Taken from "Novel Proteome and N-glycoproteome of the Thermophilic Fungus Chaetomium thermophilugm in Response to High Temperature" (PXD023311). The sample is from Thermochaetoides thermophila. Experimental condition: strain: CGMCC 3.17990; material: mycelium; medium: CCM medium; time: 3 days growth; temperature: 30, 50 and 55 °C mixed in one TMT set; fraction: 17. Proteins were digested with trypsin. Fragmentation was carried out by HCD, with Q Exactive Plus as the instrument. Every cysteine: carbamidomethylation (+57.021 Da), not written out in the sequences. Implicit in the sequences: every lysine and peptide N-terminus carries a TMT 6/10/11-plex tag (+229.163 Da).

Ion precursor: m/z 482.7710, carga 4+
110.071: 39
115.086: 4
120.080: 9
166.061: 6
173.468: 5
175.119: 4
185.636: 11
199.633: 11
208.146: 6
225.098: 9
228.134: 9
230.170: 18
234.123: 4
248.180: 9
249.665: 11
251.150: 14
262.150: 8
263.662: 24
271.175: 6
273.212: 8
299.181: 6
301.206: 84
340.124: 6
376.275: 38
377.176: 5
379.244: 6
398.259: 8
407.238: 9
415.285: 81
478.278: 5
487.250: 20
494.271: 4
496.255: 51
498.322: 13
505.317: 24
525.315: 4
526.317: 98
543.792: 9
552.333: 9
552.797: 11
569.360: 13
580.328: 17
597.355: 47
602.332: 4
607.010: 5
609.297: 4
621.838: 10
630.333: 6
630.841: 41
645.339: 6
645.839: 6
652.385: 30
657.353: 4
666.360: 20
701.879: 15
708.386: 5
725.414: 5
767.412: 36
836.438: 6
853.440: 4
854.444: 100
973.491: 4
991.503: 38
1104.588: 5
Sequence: APQAAGVIHSDFEK [very high]
Modifications: only the fixed ones
Chemical formula: C81[13C]8H140N20[15N]2O25
Theoretical neutral mass: 1927.0569 Da
Error: -1.0 ppm
Taxon: Chaetomium thermophilum
Neutral mass: 1927.055 Da
Order not shown by the fragments: none
Ions assigned:
110.071: 39 [imm(H)]
115.086: 4 [none]
120.080: 9 [imm(F)]
166.061: 6 [none]
173.468: 5 [none]
175.119: 4 [none]
185.636: 11 [none]
199.633: 11 [none]
208.146: 6 [none]
225.098: 9 [int(HS)]
228.134: 9 [int(AGV)]
230.170: 18 [whole tag]
234.123: 4 [none]
248.180: 9 [none]
249.665: 11 [none]
251.150: 14 [int(IH)]
262.150: 8 [none]
263.662: 24 [none]
271.175: 6 [none]
273.212: 8 [a1]
299.181: 6 [none]
301.206: 84 [b1]
340.124: 6 [int(HSD)]
376.275: 38 [y1]
377.176: 5 [none]
379.244: 6 [none]
398.259: 8 [b2]
407.238: 9 [int(GVIH)]
415.285: 81 [none]
478.278: 5 [none]
487.250: 20 [y6-H2O++]
494.271: 4 [none]
496.255: 51 [y6++]
498.322: 13 [a3]
505.317: 24 [y2]
525.315: 4 [none]
526.317: 98 [b3]
543.792: 9 [y7-H2O++]
552.333: 9 [none]
552.797: 11 [y7++]
569.360: 13 [a4]
580.328: 17 [b4-NH3]
597.355: 47 [b4]
602.332: 4 [y8++]
607.010: 5 [none]
609.297: 4 [none]
621.838: 10 [y9-H2O++]
630.333: 6 [b11-NH3++]
630.841: 41 [y9++]
645.339: 6 [none]
645.839: 6 [none]
652.385: 30 [y3]
657.353: 4 [y10-H2O++]
666.360: 20 [y10++]
701.879: 15 [y11++]
708.386: 5 [b6-NH3]
725.414: 5 [b6]
767.412: 36 [y4]
836.438: 6 [y5-H2O]
853.440: 4 [none]
854.444: 100 [y5]
973.491: 4 [y6-H2O]
991.503: 38 [y6]
1104.588: 5 [y7]